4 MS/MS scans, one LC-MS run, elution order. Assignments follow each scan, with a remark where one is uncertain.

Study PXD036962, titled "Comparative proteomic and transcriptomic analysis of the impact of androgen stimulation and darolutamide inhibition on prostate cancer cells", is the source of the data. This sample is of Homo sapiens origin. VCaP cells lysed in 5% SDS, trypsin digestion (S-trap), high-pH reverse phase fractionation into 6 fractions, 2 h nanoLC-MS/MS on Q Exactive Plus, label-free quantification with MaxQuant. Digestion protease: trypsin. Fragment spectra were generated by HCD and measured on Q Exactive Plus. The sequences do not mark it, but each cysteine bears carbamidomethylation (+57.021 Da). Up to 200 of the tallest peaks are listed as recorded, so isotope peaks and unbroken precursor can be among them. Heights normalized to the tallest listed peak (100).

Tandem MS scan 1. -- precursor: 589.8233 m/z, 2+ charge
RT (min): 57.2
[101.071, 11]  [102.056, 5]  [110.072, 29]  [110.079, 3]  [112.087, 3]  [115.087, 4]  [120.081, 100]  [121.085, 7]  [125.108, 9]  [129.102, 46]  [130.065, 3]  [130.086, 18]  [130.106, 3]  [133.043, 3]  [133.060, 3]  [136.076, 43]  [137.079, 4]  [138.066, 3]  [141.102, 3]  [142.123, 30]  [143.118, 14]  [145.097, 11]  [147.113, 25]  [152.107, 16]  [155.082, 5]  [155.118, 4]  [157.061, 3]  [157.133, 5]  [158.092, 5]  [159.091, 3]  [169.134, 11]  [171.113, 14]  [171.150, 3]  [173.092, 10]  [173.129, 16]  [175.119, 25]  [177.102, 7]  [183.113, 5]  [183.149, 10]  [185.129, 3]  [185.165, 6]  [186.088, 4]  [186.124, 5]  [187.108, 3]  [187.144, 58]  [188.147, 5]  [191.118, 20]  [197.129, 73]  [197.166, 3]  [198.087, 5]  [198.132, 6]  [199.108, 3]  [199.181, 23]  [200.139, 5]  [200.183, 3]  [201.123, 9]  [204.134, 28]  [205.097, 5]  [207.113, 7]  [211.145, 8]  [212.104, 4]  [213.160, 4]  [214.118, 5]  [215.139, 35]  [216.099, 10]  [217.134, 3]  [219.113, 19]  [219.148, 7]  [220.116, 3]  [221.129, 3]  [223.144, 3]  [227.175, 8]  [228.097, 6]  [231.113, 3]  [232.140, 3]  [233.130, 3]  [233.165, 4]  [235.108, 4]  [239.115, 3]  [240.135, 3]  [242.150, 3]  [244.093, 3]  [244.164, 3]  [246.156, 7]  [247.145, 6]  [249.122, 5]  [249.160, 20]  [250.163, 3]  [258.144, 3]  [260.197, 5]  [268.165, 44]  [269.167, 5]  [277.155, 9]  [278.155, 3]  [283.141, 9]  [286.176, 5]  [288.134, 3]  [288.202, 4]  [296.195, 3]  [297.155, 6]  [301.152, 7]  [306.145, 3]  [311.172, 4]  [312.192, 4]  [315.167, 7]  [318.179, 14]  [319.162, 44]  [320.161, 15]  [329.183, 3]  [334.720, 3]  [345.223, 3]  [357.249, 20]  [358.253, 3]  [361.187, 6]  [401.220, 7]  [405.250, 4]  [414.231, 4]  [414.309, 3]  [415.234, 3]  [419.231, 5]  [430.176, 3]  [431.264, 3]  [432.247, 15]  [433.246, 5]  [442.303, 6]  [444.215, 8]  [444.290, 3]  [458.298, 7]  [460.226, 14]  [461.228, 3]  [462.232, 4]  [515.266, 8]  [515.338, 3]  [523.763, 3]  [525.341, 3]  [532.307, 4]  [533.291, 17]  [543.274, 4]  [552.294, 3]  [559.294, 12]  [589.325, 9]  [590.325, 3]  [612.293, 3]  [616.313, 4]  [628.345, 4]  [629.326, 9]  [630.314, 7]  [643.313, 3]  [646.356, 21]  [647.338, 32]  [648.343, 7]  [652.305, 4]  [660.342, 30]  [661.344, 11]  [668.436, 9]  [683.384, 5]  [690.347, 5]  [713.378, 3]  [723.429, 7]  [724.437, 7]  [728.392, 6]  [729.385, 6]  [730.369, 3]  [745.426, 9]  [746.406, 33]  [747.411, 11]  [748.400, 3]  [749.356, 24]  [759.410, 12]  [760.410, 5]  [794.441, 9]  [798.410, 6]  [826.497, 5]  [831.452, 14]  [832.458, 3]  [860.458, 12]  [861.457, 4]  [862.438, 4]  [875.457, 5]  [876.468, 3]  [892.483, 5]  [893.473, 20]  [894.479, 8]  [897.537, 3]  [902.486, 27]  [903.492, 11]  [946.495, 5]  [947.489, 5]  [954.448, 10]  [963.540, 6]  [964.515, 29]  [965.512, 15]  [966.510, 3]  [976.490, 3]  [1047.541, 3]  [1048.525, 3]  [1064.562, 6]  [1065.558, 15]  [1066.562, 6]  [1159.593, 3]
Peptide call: LTAFVNTLN[+0.9840]GK (confident)
Explained intensity: 50%
Marked peaks: 147.113 -> y1 | 204.134 -> y2 | 319.162 -> y3 | 432.247 -> y4 | 533.291 -> y5 | 647.338 -> y6 | 746.406 -> y7 | 893.473 -> y8 | 964.515 -> y9 | 1065.558 -> y10 | 215.139 -> b2 | 286.176 -> b3 | 646.356 -> b6 | 129.102 -> y1-H2O | 130.086 -> y1-NH3 | 186.124 -> y2-H2O | 187.108 -> y2-NH3 | 301.152 -> y3-H2O | 258.144 -> y5-H2O++ | 630.314 -> y6-NH3 | 315.167 -> y6-H2O++ | 728.392 -> y7-H2O | 875.457 -> y8-H2O | 946.495 -> y9-H2O | 1047.541 -> y10-H2O | 1048.525 -> y10-NH3 | 197.129 -> b2-H2O | 268.165 -> b3-H2O | 628.345 -> b6-H2O | 629.326 -> b6-NH3 | 187.144 -> a2 | 145.097 -> int(TA-CO) | 155.082 -> int(TA-H2O) | 173.092 -> int(TA) | 191.118 -> int(AF-CO) | 198.087 -> int(NT-H2O) | 214.118 -> int(VN) | 216.099 -> int(NT) | 219.113 -> int(AF) | 219.148 -> int(FV-CO) | 247.145 -> int(FV) | 311.172 -> int(NTL-H2O) | 318.179 -> int(AFV) | 320.161 -> int(TAF) | 329.183 -> int(NTL) | 361.187 -> int(FVN) | 419.231 -> int(TAFV) | 462.232 -> int(FVNT) | 120.081 -> immonium F | 121.085 -> immonium F isotope | 130.106 -> y1-H2O isotope | 188.147 -> a2 isotope | 198.132 -> b2-H2O isotope | 220.116 -> int(AF) isotope | 269.167 -> b3-H2O isotope | 648.343 -> y6 isotope | 747.411 -> y7 isotope | 876.468 -> y8-H2O isotope | 894.479 -> y8 isotope | 965.512 -> y9 isotope | 966.510 -> y9 2nd isotope | 1066.562 -> y10 isotope

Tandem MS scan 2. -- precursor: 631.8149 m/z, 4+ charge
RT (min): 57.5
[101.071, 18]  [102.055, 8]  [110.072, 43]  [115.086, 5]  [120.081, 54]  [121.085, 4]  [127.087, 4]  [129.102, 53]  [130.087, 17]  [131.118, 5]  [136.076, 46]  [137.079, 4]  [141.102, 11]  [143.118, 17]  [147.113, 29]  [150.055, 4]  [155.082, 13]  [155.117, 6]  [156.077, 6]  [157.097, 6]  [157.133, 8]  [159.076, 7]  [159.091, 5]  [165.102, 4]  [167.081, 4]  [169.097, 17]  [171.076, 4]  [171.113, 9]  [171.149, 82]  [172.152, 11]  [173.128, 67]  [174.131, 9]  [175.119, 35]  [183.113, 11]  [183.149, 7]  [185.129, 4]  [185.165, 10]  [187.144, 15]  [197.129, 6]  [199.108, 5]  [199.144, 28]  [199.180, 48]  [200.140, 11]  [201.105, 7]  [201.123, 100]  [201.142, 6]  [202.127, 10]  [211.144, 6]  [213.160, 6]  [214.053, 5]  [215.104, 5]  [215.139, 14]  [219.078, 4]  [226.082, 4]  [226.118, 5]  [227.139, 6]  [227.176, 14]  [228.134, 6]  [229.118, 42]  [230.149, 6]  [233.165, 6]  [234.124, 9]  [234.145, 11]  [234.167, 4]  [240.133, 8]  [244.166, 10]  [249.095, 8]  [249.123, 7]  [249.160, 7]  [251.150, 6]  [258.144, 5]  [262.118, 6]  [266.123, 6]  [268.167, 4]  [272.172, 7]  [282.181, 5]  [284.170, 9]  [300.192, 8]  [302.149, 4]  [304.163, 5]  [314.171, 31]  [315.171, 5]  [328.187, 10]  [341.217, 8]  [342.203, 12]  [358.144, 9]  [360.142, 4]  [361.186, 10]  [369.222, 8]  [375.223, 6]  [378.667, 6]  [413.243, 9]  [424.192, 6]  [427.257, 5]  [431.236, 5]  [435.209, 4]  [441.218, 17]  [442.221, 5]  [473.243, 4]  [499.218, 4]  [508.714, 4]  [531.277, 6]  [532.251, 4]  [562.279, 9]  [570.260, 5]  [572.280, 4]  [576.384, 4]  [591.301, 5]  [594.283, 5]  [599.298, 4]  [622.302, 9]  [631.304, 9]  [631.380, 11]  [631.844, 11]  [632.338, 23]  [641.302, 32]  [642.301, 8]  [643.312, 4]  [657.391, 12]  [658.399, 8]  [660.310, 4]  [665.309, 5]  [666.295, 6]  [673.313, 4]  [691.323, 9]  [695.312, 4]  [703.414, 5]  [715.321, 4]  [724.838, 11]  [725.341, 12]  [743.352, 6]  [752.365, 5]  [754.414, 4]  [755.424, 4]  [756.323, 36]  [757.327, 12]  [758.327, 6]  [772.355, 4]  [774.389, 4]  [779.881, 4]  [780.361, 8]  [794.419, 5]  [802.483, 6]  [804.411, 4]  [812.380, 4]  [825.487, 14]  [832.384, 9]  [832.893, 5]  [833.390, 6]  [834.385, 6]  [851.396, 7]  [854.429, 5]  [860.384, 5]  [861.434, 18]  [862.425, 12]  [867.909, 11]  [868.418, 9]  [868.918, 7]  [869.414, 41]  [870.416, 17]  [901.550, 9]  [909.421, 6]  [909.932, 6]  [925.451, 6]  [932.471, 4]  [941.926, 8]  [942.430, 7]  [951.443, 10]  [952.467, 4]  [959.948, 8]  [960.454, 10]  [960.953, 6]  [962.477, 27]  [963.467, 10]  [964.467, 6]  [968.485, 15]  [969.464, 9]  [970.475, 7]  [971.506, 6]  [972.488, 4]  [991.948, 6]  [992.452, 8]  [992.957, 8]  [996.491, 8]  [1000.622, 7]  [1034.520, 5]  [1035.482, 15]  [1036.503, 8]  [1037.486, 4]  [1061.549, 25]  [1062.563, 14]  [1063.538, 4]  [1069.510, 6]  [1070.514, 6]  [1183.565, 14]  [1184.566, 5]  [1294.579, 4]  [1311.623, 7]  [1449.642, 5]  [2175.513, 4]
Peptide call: VVDLLTM[+15.9949]ASQHQNTVLDAEHER picked at isotope +2 (confident)
Explained intensity: 32%
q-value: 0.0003
Marked peaks: 175.119 -> y1 | 304.163 -> y2 | 441.218 -> y3 | 570.260 -> y4 | 641.302 -> y5 | 756.323 -> y6 | 378.667 -> y6++ | 869.414 -> y7 | 435.209 -> y7++ | 968.485 -> y8 | 1069.510 -> y9 | 1183.565 -> y10 | 1311.623 -> y11 | 724.838 -> y12++ | 832.384 -> y14++ | 867.909 -> y15++ | 991.948 -> y17++ | 199.144 -> b2 | 314.171 -> b3 | 427.257 -> b4 | 424.192 -> y3-NH3 | 851.396 -> y7-H2O | 951.443 -> y8-NH3 | 1294.579 -> y11-NH3 | 779.881 -> y13-H2O++ | 780.361 -> y13-NH3++ | 959.948 -> y17-CH4SO++ | 932.471 -> b17-H2O++ | 171.149 -> a2 | 328.187 -> int(VDL) | 342.203 -> int(DLL) | 101.071 -> immonium Q | 102.055 -> immonium E | 110.072 -> immonium H | 172.152 -> a2 isotope | 315.171 -> b3 isotope | 442.221 -> y3 isotope | 642.301 -> y5 isotope | 725.341 -> y12++ isotope | 757.327 -> y6 isotope | 758.327 -> y6 2nd isotope | 832.893 -> y14++ isotope | 833.390 -> y14++ 2nd isotope | 868.418 -> y15++ isotope | 868.918 -> y15++ 2nd isotope | 870.416 -> y7 isotope | 960.454 -> y17-CH4SO++ isotope | 960.953 -> y17-CH4SO++ 2nd isotope | 992.452 -> y17++ isotope | 992.957 -> y17++ 2nd isotope | 1070.514 -> y9 isotope | 1184.566 -> y10 isotope

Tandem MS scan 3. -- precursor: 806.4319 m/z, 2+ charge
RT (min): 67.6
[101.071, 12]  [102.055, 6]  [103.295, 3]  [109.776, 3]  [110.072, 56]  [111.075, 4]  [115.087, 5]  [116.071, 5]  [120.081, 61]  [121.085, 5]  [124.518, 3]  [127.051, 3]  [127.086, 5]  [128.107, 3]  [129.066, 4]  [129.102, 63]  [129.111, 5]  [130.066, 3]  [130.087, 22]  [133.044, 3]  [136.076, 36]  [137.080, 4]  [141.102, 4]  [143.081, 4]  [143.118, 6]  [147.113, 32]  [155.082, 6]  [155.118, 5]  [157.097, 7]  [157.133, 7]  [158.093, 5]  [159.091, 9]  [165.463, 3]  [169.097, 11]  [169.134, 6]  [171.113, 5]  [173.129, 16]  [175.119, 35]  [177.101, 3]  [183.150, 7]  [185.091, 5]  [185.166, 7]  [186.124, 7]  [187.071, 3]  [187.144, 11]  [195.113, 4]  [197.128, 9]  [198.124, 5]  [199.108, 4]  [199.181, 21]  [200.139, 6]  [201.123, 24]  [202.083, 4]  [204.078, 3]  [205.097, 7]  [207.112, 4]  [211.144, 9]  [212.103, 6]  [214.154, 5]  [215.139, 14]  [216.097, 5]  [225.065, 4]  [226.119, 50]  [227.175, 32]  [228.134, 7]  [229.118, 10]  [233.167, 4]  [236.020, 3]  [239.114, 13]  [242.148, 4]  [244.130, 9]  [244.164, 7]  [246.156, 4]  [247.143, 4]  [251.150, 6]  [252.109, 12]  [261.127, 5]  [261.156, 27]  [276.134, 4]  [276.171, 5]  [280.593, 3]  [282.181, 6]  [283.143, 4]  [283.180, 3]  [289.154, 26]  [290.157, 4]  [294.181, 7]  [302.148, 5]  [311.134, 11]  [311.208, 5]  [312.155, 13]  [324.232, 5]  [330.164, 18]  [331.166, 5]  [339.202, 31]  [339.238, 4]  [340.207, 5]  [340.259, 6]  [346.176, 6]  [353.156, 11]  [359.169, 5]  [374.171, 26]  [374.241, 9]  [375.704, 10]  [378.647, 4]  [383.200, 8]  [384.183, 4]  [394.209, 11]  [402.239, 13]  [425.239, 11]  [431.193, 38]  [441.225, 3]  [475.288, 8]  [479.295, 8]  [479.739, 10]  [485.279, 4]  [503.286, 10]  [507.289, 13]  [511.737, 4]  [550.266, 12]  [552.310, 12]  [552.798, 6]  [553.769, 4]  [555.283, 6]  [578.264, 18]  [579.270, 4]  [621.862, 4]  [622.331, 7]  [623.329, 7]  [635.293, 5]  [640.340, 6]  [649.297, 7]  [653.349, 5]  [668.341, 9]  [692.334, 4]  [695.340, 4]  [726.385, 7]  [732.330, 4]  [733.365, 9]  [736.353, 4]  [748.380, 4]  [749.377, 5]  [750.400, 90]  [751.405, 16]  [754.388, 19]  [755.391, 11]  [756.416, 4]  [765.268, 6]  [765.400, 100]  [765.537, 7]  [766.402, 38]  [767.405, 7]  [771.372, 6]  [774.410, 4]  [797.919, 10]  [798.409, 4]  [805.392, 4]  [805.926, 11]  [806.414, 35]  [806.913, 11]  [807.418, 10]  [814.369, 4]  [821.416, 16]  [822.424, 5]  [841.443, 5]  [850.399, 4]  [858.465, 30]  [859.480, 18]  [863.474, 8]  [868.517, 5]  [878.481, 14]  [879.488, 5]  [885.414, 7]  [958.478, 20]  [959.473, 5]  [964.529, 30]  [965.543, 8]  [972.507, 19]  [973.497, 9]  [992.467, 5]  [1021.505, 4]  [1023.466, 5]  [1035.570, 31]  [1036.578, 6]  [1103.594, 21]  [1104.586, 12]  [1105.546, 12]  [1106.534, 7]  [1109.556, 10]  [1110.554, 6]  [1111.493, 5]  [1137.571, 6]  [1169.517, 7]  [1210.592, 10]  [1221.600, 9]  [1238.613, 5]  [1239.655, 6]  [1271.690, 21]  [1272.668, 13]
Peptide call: unassigned

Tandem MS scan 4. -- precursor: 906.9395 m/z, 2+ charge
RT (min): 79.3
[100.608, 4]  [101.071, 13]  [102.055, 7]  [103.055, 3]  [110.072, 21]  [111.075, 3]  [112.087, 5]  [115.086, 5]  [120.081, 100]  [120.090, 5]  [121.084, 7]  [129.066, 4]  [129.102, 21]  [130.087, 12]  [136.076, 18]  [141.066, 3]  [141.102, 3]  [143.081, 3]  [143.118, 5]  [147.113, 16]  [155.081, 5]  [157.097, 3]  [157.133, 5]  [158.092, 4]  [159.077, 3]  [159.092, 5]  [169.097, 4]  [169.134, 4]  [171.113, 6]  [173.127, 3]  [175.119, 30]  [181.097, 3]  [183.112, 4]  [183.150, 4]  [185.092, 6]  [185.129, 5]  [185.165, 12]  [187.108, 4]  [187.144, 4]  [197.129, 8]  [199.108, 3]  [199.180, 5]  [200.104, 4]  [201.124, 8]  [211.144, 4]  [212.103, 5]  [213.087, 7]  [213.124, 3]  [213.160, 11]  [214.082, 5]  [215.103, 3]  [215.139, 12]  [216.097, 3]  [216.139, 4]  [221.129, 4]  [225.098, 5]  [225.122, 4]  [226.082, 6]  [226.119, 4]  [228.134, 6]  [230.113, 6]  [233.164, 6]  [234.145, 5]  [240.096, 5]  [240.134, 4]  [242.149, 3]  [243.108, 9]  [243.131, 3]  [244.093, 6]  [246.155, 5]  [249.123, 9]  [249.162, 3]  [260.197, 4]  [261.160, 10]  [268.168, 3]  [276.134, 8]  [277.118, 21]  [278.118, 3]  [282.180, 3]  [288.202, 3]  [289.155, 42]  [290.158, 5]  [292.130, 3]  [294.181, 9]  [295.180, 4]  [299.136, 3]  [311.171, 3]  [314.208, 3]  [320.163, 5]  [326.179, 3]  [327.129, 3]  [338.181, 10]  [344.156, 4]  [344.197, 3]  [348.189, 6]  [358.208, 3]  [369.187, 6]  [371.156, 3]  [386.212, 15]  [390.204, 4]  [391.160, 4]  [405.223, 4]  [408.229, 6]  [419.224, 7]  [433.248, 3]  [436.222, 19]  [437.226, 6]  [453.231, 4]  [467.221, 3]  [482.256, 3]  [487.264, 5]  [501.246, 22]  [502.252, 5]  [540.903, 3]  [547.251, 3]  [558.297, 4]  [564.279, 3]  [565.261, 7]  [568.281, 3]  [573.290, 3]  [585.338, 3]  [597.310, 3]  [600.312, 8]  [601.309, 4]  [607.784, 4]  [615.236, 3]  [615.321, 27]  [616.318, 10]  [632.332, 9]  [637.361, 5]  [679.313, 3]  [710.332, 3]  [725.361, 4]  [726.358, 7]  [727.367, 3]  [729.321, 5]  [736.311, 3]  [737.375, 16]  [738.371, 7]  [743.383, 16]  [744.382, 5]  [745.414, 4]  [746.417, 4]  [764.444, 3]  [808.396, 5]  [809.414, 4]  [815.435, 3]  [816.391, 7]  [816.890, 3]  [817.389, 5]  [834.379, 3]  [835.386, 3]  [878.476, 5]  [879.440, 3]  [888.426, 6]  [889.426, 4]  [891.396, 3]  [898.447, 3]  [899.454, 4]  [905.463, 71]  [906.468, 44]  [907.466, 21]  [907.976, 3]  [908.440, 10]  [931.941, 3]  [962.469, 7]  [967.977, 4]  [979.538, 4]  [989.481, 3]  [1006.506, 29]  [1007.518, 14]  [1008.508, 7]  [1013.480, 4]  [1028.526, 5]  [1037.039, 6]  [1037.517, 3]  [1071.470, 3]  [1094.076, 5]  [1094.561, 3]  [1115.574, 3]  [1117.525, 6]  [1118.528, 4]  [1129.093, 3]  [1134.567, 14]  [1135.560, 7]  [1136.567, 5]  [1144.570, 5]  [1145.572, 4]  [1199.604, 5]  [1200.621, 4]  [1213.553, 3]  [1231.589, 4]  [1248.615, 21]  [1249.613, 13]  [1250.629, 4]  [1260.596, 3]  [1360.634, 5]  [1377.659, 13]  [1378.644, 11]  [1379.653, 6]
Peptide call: [+27.9949]-FLFENQTPAHVYYR (probable)
Explained intensity: 42%
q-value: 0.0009
Marked peaks: 175.119 -> y1 | 338.181 -> y2 | 501.246 -> y3 | 600.312 -> y4 | 737.375 -> y5 | 808.396 -> y6 | 453.231 -> y7++ | 1006.506 -> y8 | 1134.567 -> y9 | 1248.615 -> y10 | 1377.659 -> y11 | 289.155 -> b2 | 436.222 -> b3 | 565.261 -> b4 | 679.313 -> b5 | 1213.553 -> b10 | 158.092 -> y1-NH3 | 888.426 -> y7-NH3 | 989.481 -> y8-NH3 | 1117.525 -> y9-NH3 | 1231.589 -> y10-NH3 | 1360.634 -> y11-NH3 | 547.251 -> b4-H2O | 891.396 -> b7-NH3 | 261.160 -> a2 | 408.229 -> a3 | 141.102 -> int(PA-CO) | 169.097 -> int(PA) | 171.113 -> int(TP-CO) | 181.097 -> int(TP-H2O) | 199.108 -> int(TP) | 212.103 -> int(QT-H2O) | 216.097 -> int(EN-CO) | 226.082 -> int(EN-H2O) | 230.113 -> int(QT) | 243.108 -> int(NQ) | 244.093 -> int(EN) | 249.123 -> int(FE-CO) | 277.118 -> int(FE) | 344.156 -> int(NQT) | 390.204 -> int(LFE) | 391.160 -> int(FEN) | 405.223 -> int(PAHV) | 101.071 -> immonium Q | 102.055 -> immonium E | 110.072 -> immonium H | 112.087 -> immonium R-NH3 | 120.081 -> immonium F | 136.076 -> immonium Y | 111.075 -> immonium H isotope | 121.084 -> immonium F isotope | 290.158 -> b2 isotope | 437.226 -> b3 isotope | 502.252 -> y3 isotope | 889.426 -> y7-NH3 isotope | 1007.518 -> y8 isotope | 1118.528 -> y9-NH3 isotope | 1249.613 -> y10 isotope